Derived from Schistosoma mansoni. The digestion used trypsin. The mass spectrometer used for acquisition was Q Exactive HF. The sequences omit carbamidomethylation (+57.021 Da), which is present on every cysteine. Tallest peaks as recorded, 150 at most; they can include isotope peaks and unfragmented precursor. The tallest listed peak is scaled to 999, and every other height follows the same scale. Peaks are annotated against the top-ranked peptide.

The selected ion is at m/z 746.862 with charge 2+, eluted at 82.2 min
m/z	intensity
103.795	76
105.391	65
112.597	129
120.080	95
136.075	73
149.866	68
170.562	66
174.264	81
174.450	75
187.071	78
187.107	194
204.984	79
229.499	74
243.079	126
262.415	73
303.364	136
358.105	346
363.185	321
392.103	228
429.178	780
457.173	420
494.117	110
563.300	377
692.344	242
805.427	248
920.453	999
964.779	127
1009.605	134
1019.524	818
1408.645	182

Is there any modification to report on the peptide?
Negative.

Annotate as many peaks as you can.
| m/z | ion |
|---|---|
| 363.185 | y3 |
| 563.300 | y5 |
| 692.344 | y6 |
| 805.427 | y7 |
| 920.453 | y8 |
| 1019.524 | y9 |

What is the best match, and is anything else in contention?
CVDVVDIESITDK 0.99

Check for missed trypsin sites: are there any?
None.

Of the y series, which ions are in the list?
y3, y5, y6, y7, y8 and y9.

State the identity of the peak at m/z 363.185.
Identity of m/z 363.185: y3 - the last 3 residues (TDK), charge 1+.

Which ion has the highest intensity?
The peak at m/z 920.453 is assigned to y8, which represents the last 8 residues (DIESITDK), charge 1+.